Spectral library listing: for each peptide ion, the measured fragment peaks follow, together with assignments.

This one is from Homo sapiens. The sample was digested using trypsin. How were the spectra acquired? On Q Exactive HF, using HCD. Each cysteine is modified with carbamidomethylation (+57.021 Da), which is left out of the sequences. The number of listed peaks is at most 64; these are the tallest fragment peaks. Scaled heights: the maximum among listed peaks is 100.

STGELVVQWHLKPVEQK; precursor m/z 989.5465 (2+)
159.091 | 74.8 <imm(W)>,
171.076 | 10.4 <b2-H2O>,
172.072 | 26.7,
175.118 | 21.0,
202.082 | 23.9,
216.100 | 10.4,
251.150 | 11.0 <internal HL>,
257.160 | 10.3 <y2-H2O>,
258.144 | 23.7 <y2-NH3>,
259.104 | 35.5,
300.157 | 13.3 <internal GEL>,
316.129 | 11.6,
339.166 | 84.2,
354.176 | 8.5,
357.141 | 11.8 <b4-H2O>,
375.152 | 25.8 <b4>,
386.204 | 11.0 <y3-H2O>,
437.227 | 9.8 <internal WHL>,
452.257 | 12.6,
454.229 | 10.9 <internal PVEQ>,
470.223 | 23.5 <b5-H2O>,
488.236 | 36.5 <b5>,
551.277 | 20.8 <internal VQWH>,
558.322 | 10.0,
559.317 | 9.3,
569.298 | 10.4 <b10++>,
587.305 | 13.4 <b6>,
596.268 | 10.9,
600.334 | 100.0 <y5>,
635.327 | 8.5,
650.348 | 9.1,
651.323 | 12.2,
664.344 | 13.6,
728.431 | 48.3 <y6>,
785.459 | 13.0,
834.054 | 13.5,
841.518 | 12.2 <y7>,
896.504 | 9.5,
941.459 | 9.6,
945.550 | 21.2,
972.500 | 9.3,
978.573 | 35.1 <y8>,
981.024 | 27.8 <prec-NH3++>,
981.497 | 9.6,
991.482 | 96.6,
1054.492 | 10.2,
1123.001 | 10.8,
1138.562 | 10.5,
1160.532 | 22.5,
1164.662 | 35.7 <y9>,
1165.647 | 30.7,
1185.643 | 12.2,
1217.054 | 11.8,
1224.559 | 26.7,
1250.656 | 13.5 <b11>,
1272.689 | 24.4,
1275.698 | 12.6 <y10-NH3>,
1276.707 | 26.6,
1292.720 | 29.5 <y10>,
1378.747 | 29.5 <b12>,
1391.772 | 49.5 <y11>,
1400.746 | 13.7,
1528.803 | 12.7,
1575.853 | 11.6
Certainty: confident, 99%

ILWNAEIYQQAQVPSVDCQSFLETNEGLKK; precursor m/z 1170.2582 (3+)
284.104 | 6.7,
292.128 | 7.1 <internal YQ>,
300.171 | 4.7 <internal LW>,
301.130 | 17.9 <internal WN>,
311.135 | 6.6,
328.160 | 12.8 <internal QQA>,
368.233 | 4.6,
372.167 | 6.0 <internal WNA>,
399.184 | 5.6,
414.212 | 5.0 <internal LWN>,
420.190 | 5.2 <internal YQQ>,
428.214 | 12.8 <internal NAEI>,
445.313 | 13.5 <y4>,
491.227 | 5.0 <internal YQQA>,
501.204 | 6.0,
527.299 | 4.8 <b4>,
538.265 | 5.1,
541.300 | 5.3,
555.292 | 5.7,
574.360 | 5.0 <y5>,
581.300 | 6.4 <b5-NH3>,
597.268 | 7.3,
598.341 | 5.0 <b5>,
614.295 | 14.4,
680.450 | 7.1,
688.396 | 5.9 <y6>,
710.350 | 14.1 <b6-NH3>,
718.356 | 13.7,
727.381 | 23.6 <b6>,
789.446 | 29.9 <y7>,
823.434 | 7.9 <b7-NH3>,
840.453 | 6.6 <b7>,
900.472 | 5.9 <y8-H2O>,
918.482 | 21.9 <y8>,
947.987 | 26.2,
960.461 | 5.1,
967.971 | 12.2 <y17-NH3++>,
976.477 | 57.7 <y17++>,
1012.815 | 5.3,
1026.020 | 15.2 <y18++>,
1026.501 | 6.6,
1031.569 | 22.9 <y9>,
1079.534 | 7.5,
1137.224 | 13.0,
1137.524 | 6.5,
1146.558 | 5.9,
1149.551 | 7.3,
1178.648 | 16.2 <y10>,
1181.074 | 6.8 <y21-NH3++>,
1216.587 | 7.2,
1245.615 | 6.9,
1265.673 | 24.3 <y11>,
1335.642 | 13.8,
1336.165 | 7.7,
1378.649 | 6.7,
1392.667 | 6.3,
1457.204 | 6.7,
1515.749 | 10.1,
1541.869 | 7.6,
1553.756 | 21.5 <y13>,
1668.798 | 20.5 <y14>,
1839.028 | 10.5,
1951.953 | 100.0 <y17>,
2052.020 | 7.8
Certainty: confident, 99%